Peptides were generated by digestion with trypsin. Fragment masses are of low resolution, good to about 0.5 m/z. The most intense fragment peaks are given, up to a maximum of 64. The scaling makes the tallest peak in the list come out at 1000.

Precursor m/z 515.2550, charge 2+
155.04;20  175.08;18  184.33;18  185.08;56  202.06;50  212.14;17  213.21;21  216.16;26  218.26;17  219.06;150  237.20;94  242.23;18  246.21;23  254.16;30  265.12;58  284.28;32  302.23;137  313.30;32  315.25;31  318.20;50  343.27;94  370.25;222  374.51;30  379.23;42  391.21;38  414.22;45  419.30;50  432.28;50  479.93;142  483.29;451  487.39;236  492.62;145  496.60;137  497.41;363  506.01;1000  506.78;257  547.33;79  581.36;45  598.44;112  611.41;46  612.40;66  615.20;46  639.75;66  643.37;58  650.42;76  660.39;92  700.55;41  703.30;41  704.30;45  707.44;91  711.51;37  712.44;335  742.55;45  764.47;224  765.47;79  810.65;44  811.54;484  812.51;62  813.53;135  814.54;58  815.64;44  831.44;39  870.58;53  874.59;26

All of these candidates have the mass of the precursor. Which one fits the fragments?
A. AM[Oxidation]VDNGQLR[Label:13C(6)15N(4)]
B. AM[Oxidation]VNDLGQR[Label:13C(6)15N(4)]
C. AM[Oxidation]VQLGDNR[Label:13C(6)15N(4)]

AM[Oxidation]VNDLGQR[Label:13C(6)15N(4)], listed as B. The number of matched b and y ions is 9 for A, 14 for B and 7 for C.

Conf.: confident
What each peak is:
prec-18^2+: 506.01
y7: 811.54
y4: 483.29
y6: 712.44
y3: 370.25
b2: 219.06
y8^2+: 479.93
y5: 598.44
b6: 660.39
b5: 547.33
y7 isotope: 812.51
b6-17: 643.37
y1: 185.08
b3: 318.20
b4: 432.28
b4-18: 414.22
y5-17: 581.36
y2: 313.30